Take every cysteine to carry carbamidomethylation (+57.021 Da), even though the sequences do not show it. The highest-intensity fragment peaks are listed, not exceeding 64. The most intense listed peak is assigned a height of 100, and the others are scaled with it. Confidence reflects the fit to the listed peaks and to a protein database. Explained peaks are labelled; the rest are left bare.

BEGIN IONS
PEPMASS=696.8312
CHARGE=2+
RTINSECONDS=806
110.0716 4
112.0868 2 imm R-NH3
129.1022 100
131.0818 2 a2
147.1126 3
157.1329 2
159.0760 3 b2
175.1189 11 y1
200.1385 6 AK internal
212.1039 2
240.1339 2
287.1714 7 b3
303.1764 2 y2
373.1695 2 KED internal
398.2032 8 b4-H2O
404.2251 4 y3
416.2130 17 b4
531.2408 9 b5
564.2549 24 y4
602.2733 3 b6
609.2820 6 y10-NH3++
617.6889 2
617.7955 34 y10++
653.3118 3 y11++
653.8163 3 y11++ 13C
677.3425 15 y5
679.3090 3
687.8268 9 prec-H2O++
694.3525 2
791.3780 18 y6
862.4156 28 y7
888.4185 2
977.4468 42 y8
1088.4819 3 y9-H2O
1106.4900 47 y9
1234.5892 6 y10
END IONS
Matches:
1. SAKEDANICTQR (prob. 0.99)
Precursor mass error: +1.1 ppm | Cleavages seen: 11 of 11 | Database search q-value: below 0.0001 | Measured neutral mass: 1391.648 Da | Residues the ladder does not order: none

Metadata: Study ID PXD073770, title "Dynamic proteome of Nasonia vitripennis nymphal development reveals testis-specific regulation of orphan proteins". This sample is of Nasonia vitripennis origin. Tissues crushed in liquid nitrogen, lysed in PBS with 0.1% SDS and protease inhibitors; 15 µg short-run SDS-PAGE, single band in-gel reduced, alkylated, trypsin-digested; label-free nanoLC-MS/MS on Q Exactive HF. The protease used was trypsin. Tandem mass spectra were obtained on Q Exactive HF.